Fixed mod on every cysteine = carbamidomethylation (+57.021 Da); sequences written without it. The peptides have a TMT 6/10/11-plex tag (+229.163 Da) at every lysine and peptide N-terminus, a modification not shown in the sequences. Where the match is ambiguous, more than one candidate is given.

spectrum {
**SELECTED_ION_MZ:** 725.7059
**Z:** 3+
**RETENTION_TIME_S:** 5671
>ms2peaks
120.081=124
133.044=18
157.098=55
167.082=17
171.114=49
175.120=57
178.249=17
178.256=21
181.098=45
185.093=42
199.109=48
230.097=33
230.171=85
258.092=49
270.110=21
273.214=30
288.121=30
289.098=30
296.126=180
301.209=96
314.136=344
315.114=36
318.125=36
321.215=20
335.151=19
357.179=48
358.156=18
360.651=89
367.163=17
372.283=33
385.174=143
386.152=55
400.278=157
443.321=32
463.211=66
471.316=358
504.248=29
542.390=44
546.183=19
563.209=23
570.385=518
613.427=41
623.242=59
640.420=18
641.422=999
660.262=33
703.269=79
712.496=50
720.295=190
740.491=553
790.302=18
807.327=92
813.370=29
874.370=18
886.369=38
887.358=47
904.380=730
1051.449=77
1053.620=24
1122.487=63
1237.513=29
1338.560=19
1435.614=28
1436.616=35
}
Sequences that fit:
#1 AVAVAVPTDAFPSPCGACR	0.99
Calculated mass: 2174.0815 Da | Precursor mass error: +6.6 ppm | Matched intensity: 95% | Source protein: Cytidine deaminase (Dhaf_4276, B8FUL1) | Location: 81-99 | Organism: Desulfitobacterium hafniense | Neutral mass: 2174.096 Da
Matched peaks:
120.081  immonium F
133.044  immonium C(cam)
157.098  int(PS-CO)
167.082  int(PS-H2O)
171.114  int(VA)
175.120  y1
181.098  int(PT-H2O)
185.093  int(PS)
199.109  int(PT)
230.097  int(PC-CO)
230.171  whole tag
258.092  int(PC)
270.110  int(TDA-H2O)
273.214  a1
288.121  int(TDA)
289.098  int(CGA)
296.126  int(PTD-H2O)
301.209  b1
314.136  int(PTD)
315.114  int(PCG)
318.125  y2-NH3
335.151  y2
360.651  y6^2+
372.283  a2
385.174  int(PTDA)
386.152  int(PCGA)
400.278  b2
443.321  a3
463.211  y4
471.316  b3
542.390  a4
546.183  int(PCGAC)
570.385  b4
613.427  a5
623.242  y5
641.422  b5
703.269  y6-NH3
712.496  a6
720.295  y6
740.491  b6
790.302  y7-NH3
807.327  y7
886.369  y8-H2O
887.358  y8-NH3
904.380  y8
1051.449  y9
1053.620  b9
1122.487  y10
1237.513  y11
1338.560  y12
1435.614  y13
1436.616  y13 iso1

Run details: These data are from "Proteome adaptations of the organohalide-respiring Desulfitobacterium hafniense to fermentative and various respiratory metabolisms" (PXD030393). The sample is from Desulfitobacterium hafniense DCB-2. Proteolytic enzyme: trypsin. The spectra come from Orbitrap Fusion Lumos, and fragmentation was by HCD.